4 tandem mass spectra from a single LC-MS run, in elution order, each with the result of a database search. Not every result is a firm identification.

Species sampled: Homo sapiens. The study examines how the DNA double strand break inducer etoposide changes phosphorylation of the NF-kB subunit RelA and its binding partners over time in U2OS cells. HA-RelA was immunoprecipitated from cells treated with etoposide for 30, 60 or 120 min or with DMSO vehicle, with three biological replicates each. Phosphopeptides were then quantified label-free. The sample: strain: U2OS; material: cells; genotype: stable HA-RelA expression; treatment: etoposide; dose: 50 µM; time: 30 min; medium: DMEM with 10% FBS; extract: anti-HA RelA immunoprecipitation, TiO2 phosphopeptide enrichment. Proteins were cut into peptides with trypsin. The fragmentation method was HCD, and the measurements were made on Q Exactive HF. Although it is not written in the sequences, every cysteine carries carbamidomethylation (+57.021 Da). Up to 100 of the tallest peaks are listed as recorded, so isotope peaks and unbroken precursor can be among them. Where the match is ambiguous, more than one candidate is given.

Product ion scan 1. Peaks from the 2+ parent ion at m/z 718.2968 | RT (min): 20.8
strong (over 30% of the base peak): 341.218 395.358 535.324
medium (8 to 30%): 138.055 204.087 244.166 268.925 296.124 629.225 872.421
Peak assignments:
  244.17 y2+ +PK
  341.22 y3+ +P
  535.32 y5+ +PP
Proposed peptide: SSS[Phospho]PEAM[Oxidation]DPPPPK (0.65); or SS[Phospho]SPEAM[Oxidation]DPPPPK (0.15); or S[Phospho]SSPEAM[Oxidation]DPPPPK (0.10)

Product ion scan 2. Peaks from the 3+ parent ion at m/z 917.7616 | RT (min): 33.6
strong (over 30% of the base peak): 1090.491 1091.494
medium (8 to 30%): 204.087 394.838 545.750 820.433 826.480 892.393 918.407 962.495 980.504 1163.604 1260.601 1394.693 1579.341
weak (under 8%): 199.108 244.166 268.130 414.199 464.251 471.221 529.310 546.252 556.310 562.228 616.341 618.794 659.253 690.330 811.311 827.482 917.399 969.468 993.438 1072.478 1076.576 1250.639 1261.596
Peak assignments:
  244.17 y2+ +PK
  690.33 y6+
  892.39 y8+ +SD
  993.44 y9+ +T
  1090.49 y10+ +P
  545.75 y10++
  1260.60 y12+ +GI
  1072.48 y10-H2O+
  562.23 b5-H2O+
  980.50 b11-H3PO4+
  199.11 internal PT
  414.20 internal PTSQ
  471.22 internal PTSQG
  659.25 internal PTSDEE
  546.25 y10++ 13C
  1091.49 y10+ 13C
  1261.60 y12+ 13C
Proposed peptide: TLS[Phospho]PTPASATAPTSQGIPTSDEESTPK (0.60); or TLSPT[Phospho]PASATAPTSQGIPTSDEESTPK (0.15); or T[Phospho]LSPTPASATAPTSQGIPTSDEESTPK (0.10)

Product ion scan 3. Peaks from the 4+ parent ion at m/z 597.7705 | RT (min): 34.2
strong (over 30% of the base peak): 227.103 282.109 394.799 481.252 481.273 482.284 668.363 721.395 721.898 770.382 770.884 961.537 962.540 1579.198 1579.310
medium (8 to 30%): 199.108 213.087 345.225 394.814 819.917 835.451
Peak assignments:
  345.23 y3+ +AVR
  482.28 y4+ +H
  668.36 y5+ +W
  961.54 y8+ +PPV
  481.27 y8++
  770.38 y13++
  819.92 y14++ +V
  721.40 y13-H3PO4++
  835.45 y15-H3PO4++
  721.90 y13-H3PO4++ 13C
  770.88 y13++ 13C
  962.54 y8+ 13C
Proposed peptide: SGS[Phospho]PDPEVPSRAS[Phospho]PPVWHAVR (0.70); or S[Phospho]GSPDPEVPSRAS[Phospho]PPVWHAVR (0.10); or SGS[Phospho]PDPEVPS[Phospho]RASPPVWHAVR (0.05)

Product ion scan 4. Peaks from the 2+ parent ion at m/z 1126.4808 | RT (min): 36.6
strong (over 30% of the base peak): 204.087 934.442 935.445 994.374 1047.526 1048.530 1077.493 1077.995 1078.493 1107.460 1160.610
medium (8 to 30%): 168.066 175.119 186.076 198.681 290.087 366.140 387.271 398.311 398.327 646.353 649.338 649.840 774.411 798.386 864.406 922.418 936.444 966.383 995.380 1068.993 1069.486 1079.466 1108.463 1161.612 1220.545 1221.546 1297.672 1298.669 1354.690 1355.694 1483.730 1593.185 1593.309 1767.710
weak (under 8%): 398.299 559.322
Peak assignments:
  175.12 y1+ +R
  387.27 y3+ +VL
  559.32 y5+ +GD
  646.35 y6+ +S
  774.41 y7+ +Q
  934.44 y8+ +C
  1047.53 y9+ +I
  1160.61 y10+ +L
  1297.67 y11+ +H
  649.34 y11++
  1354.69 y12+ +G
  1483.73 y13+ +E
  864.41 y15++ +DE
  994.37 b9-H3PO4+
  1107.46 b10-H3PO4+
  1220.55 b11-H3PO4+
  1767.71 b16-H3PO4+
  1077.49 prec-H3PO4++
  649.84 y11++ 13C
  935.45 y8+ 13C
  936.44 y8+ 13C2
  995.38 b9-H3PO4+ 13C
  1048.53 y9+ 13C
  1078.00 prec-H3PO4++ 13C
  1078.49 prec-H3PO4++ 13C2
  1108.46 b10-H3PO4+ 13C
  1161.61 y10+ 13C
  1221.55 b11-H3PO4+ 13C
  1298.67 y11+ 13C
  1355.69 y12+ 13C
Proposed peptide: S[Phospho]IEDDEEGHLICQSGDVLR (0.99)
Residues the ladder does not order: S1-D4, D5-E6, G15-D16, V17-L18